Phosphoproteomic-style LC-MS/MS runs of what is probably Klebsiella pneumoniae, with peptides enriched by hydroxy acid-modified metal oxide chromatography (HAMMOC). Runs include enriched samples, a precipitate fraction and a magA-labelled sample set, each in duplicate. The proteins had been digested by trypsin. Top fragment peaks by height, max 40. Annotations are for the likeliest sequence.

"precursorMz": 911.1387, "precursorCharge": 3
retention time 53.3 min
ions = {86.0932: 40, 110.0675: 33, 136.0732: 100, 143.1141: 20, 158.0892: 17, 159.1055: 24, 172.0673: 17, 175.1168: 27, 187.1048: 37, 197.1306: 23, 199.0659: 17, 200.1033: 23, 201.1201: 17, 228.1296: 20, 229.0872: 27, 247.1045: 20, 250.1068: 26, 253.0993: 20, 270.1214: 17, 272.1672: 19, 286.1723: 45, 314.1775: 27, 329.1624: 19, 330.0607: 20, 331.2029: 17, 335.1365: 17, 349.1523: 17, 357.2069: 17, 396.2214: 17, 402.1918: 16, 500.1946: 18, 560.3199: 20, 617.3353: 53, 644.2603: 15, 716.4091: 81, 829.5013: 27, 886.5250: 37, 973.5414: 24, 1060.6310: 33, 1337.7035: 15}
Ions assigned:
* 136.0732 = imm Y
* 158.0892 = y1-NH3
* 175.1168 = y1
* 187.1048 = b2
* 200.1033 = int(AQ)
* 228.1296 = int(IN)
* 286.1723 = b3
* 335.1365 = int(YGN)
* 349.1523 = int(QYG)
* 357.2069 = b4
* 560.3199 = y5
* 617.3353 = y6
* 716.4091 = y7
* 829.5013 = y8
* 886.5250 = y9
* 973.5414 = y10
* 1337.7035 = y13
Putative peptide: SVVAQYGNEAVYINYSSGIVGGNITR [probable]
Mods: none; Formula: C120H187N33O40; Calculated mass: 2730.3613 Da; Precursor mass error: +12.1 ppm; Share of listed intensity explained: 53%; Bond coverage: 11 of 25; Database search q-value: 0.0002; Neutral mass: 2730.394 Da